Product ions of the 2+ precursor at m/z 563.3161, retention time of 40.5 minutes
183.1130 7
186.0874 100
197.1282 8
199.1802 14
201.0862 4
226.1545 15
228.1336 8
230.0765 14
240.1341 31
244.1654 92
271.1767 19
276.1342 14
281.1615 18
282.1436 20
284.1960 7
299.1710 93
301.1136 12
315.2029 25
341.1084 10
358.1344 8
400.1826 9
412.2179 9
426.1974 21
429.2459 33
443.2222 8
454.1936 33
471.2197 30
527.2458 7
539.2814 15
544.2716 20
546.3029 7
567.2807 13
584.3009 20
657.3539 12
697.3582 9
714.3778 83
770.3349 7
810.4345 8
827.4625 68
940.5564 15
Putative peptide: NAILGIDNAPK (very strong)
Molecular formula: C49H84N14O16; Monoisotopic mass: 1124.6190 Da; Precursor error: -1.2 ppm; Explained intensity: 71%; Bond coverage: 8 of 10; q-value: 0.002; Source protein: Flagellar attachment zone protein 1 conserved domain-containing protein (LMXM_26_1960, E9AYH6); Taxon: Leishmania mexicana; Residues whose order the peaks leave open: N1-A2, P10-K11
Peak assignments:
183.1130 7 unassigned
186.0874 100 b2
197.1282 8 unassigned
199.1802 14 unassigned
201.0862 4 unassigned
226.1545 15 y2-H2O
228.1336 8 unassigned
230.0765 14 DN internal
240.1341 31 unassigned
244.1654 92 y2
271.1767 19 a3
276.1342 14 unassigned
281.1615 18 b3-H2O
282.1436 20 b3-NH3
284.1960 7 ILG internal
299.1710 93 b3
301.1136 12 DNA internal
315.2029 25 y3
341.1084 10 unassigned
358.1344 8 unassigned
400.1826 9 GIDN internal
412.2179 9 y4-NH3
426.1974 21 unassigned
429.2459 33 y4
443.2222 8 unassigned
454.1936 33 unassigned
471.2197 30 unassigned
527.2458 7 y5-NH3
539.2814 15 unassigned
544.2716 20 y5
546.3029 7 unassigned
567.2807 13 unassigned
584.3009 20 unassigned
657.3539 12 y6
697.3582 9 y7-NH3
714.3778 83 y7
770.3349 7 unassigned
810.4345 8 y8-NH3
827.4625 68 y8
940.5564 15 unassigned

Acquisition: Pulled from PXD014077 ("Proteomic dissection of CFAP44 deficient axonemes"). The sample comes from Leishmania mexicana MHOM/GT/2001/U1103. Experimental condition: strain: MHOM/GT/2001/U1103 Cas9 T7; material: flagellar skeletons (axonemes) of promastigotes; genotype: parental (Cas9 T7); extract: detergent- and salt-insoluble flagellar skeleton fraction. The proteins were cleaved with trypsin. MS instrument: Q Exactive | fragmentation: HCD.